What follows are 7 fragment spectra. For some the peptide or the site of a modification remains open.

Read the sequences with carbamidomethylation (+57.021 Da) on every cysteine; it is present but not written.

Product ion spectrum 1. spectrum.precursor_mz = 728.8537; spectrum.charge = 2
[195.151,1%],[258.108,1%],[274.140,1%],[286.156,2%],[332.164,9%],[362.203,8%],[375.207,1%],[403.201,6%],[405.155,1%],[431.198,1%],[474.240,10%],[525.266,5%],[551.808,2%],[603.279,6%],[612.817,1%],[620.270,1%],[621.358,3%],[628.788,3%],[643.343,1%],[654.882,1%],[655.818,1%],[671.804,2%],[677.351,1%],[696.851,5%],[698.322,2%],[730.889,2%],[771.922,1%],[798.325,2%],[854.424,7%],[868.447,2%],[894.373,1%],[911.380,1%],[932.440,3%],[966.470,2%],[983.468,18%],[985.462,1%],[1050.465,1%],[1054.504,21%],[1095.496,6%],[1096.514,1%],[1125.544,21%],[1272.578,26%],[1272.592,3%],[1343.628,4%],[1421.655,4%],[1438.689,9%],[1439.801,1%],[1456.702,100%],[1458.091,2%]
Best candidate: ALM[Oxidation]AAEDK[hydroxyisobutyryl]YSQK
Confidence: 0.90
Alternatives: n/a
Mass error: +0.9 ppm; Backbone bonds with an ion: 7 of 11; From protein: Tropomyosin 1, alpha (Tpm1, Q8BP43); Neutral mass: 1455.693 Da
Interpreted peaks: 332.164 b3; 362.203 y3; 375.207 a4; 403.201 b4; 474.240 b5; 525.266 y4; 603.279 b6; 696.851 prec-CH4SO²⁺; 854.424 y6; 932.440 b8; 983.468 y7; 1054.504 y8; 1095.496 b9; 1125.544 y9; 1272.578 y10; 1456.702 prec

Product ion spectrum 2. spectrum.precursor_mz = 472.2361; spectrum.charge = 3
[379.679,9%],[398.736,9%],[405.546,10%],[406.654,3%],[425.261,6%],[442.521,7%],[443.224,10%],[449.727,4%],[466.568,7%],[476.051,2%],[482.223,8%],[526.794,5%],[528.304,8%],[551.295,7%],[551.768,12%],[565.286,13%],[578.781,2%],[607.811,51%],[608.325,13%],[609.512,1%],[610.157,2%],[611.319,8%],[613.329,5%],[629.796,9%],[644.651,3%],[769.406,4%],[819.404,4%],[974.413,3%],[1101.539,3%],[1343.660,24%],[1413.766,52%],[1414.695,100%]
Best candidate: AEIK[hydroxyisobutyryl]EM[Oxidation]GEIHR
Confidence: 0.90
Alternatives: n/a
Mass error: -4.1 ppm; Backbone bonds with an ion: 7 of 10; Neutral mass: 1413.686 Da
Interpreted peaks: 379.679 y6²⁺; 405.546 y9³⁺; 425.261 y3; 466.568 prec-NH3³⁺; 528.304 b4; 607.811 y9²⁺; 611.319 y5; 1101.539 y8; 1343.660 y10; 1414.695 prec

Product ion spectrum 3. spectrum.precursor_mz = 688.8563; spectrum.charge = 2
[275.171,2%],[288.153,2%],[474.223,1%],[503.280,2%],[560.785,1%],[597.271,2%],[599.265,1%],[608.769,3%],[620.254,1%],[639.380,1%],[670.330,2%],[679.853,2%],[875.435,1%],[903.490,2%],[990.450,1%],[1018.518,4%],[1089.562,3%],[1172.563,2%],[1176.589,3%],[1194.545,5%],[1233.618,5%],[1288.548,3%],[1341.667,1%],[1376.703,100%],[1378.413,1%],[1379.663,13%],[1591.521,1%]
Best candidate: K[Lactyl]SADTLWDIQK
Confidence: 0.40
Alternatives: n/a
Neutral mass: 1375.698 Da
Interpreted peaks: 275.171 y2; 288.153 b2; 474.223 b4; 503.280 y4; 670.330 b6-H2O; 679.853 prec-H2O²⁺; 903.490 y7; 1018.518 y8; 1089.562 y9; 1176.589 y10; 1376.703 prec

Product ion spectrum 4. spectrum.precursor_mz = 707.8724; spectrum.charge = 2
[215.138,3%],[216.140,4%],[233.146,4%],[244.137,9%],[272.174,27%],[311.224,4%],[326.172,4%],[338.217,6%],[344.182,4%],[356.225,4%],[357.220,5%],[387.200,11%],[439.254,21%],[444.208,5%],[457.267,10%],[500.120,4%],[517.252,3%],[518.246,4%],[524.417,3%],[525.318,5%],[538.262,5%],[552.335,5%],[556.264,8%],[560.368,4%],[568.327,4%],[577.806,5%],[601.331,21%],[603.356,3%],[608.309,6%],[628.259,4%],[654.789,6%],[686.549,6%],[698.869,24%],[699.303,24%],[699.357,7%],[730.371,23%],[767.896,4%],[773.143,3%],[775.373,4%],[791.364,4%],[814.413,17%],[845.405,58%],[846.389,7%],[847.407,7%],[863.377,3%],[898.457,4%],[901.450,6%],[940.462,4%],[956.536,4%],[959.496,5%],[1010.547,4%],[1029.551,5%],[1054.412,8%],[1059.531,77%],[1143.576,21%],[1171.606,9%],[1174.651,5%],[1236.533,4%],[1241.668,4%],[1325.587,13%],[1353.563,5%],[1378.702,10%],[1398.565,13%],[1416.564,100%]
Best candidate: ELLTLDEK[hydroxyisobutyryl]DPR
Confidence: 0.90
Alternatives: n/a
Mass error: -3.4 ppm; Backbone bonds with an ion: 7 of 10; From protein: Small ribosomal subunit protein uS4 (Rps9, Q6ZWN5); Neutral mass: 1413.730 Da
Interpreted peaks: 215.138 a2; 272.174 y2; 326.172 EK[hydroxyisobutyryl]-H2O internal; 344.182 EK[hydroxyisobutyryl] internal; 356.225 b3; 387.200 y3; 439.254 b4-H2O; 457.267 b4; 552.335 b5-H2O; 556.264 EK[hydroxyisobutyryl]DP internal; 577.806 y9-H2O²⁺; 601.331 y4; 698.869 prec-H2O²⁺; 699.357 prec-NH3²⁺; 730.371 y5; 814.413 b7; 845.405 y6; 940.462 y7-H2O; 1010.547 b8-H2O; 1059.531 y8; 1143.576 b9

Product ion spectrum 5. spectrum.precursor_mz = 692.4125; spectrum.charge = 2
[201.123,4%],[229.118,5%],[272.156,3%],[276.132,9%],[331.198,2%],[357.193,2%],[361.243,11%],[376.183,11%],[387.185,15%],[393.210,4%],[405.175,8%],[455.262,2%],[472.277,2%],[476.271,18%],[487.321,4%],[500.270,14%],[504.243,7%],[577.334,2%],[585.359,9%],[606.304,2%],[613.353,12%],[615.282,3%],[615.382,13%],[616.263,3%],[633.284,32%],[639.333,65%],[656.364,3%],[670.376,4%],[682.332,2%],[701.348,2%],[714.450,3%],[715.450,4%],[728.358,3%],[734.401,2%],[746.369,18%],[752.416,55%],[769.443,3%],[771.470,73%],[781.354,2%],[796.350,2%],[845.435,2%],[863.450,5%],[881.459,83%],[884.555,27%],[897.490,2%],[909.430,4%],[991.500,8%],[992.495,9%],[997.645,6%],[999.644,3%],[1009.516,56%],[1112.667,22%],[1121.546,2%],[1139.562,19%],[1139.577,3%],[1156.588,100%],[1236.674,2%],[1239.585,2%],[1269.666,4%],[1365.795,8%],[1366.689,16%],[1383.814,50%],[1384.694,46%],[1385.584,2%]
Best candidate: GK[hydroxyisobutyryl]DLIGVQNLLK
Confidence: 0.90
Alternatives: n/a
Mass error: -2.1 ppm; Backbone bonds with an ion: 7 of 11; From protein: Spectrin alpha chain, non-erythrocytic 1 (Sptan1, P16546); Neutral mass: 1382.810 Da
Interpreted peaks: 272.156 b2; 387.185 b3; 455.262 VQNL internal; 472.277 a4; 487.321 y4; 500.270 b4; 585.359 a5; 613.353 b5; 615.382 y5; 670.376 b6; 714.450 y6; 752.416 b7-NH3; 769.443 b7; 771.470 y7; 884.555 y8; 997.645 y9; 1112.667 y10; 1383.814 prec

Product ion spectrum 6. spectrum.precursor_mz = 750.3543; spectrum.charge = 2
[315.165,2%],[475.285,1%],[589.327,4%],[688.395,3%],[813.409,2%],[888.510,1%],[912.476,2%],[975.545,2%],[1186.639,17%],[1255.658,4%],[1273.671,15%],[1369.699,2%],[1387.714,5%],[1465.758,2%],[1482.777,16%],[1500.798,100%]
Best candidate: CLSAAEEKYSQK[hydroxyisobutyryl]
Confidence: 0.20
Alternatives: CLSAAEEK[hydroxyisobutyryl]YSQK (confidence 0.10)
The site of the modification is ambiguous.
Neutral mass: 1498.694 Da
Interpreted peaks for the first candidate: no ion series assigned

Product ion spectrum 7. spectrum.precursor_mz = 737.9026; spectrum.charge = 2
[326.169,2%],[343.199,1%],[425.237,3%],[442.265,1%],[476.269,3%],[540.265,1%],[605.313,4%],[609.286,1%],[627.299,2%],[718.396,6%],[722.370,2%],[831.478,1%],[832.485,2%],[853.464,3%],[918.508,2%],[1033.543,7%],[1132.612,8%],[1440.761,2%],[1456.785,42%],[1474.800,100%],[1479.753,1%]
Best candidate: QK[hydroxyisobutyryl]VDSLLESLEK
Confidence: 0.90
Alternatives: n/a
Mass error: -1.3 ppm; Backbone bonds with an ion: 7 of 11; From protein: Heterogeneous nuclear ribonucleoproteins C1/C2 (Hnrnpc, Q9Z204); Neutral mass: 1473.791 Da
Interpreted peaks: 326.169 b2-NH3; 343.199 b2; 425.237 b3-NH3; 442.265 b3; 476.269 y4; 540.265 b4-NH3; 605.313 y5; 627.299 b5-NH3; 718.396 y6; 831.478 y7; 853.464 b7-NH3; 918.508 y8; 1033.543 y9; 1132.612 y10; 1474.800 prec

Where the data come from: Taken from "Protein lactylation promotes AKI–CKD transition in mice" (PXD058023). Organism of origin: Mus musculus. Digested with trypsin. The instrument was timsTOF Pro. Multiply charged fragments may be listed at their singly charged m/z, since the data were charge-deconvoluted.